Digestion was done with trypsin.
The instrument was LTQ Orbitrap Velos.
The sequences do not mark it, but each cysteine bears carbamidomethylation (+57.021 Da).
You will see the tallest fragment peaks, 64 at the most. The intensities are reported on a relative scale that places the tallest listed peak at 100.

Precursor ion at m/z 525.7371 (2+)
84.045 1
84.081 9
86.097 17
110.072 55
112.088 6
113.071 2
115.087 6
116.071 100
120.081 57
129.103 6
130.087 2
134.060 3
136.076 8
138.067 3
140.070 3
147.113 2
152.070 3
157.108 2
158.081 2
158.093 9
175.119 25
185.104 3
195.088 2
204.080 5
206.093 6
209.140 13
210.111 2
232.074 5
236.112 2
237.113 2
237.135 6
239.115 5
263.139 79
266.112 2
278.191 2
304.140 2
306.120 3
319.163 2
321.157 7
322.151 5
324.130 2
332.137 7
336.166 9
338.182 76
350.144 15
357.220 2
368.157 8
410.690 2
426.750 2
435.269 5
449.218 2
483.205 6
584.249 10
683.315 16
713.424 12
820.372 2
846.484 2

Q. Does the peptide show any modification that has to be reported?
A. No, nothing to report.

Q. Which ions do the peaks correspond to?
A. y1 +R 175.119, y2 +Y 338.182, y4 +MD 584.249, y5 +V 683.315, y6 +H 820.372, y6^2 410.690, b3 +ETH 368.157, y1-H2O 157.108, y1-NH3 158.093, y2-NH3 321.157, b3-H2O 350.144, b4-H2O 449.218, Imm-E-H2O 84.045, Imm-H 110.072, Imm-R-NH3 112.088, Imm-Y 136.076

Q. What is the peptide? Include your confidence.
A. ETHVMDYR
Confidence: very strong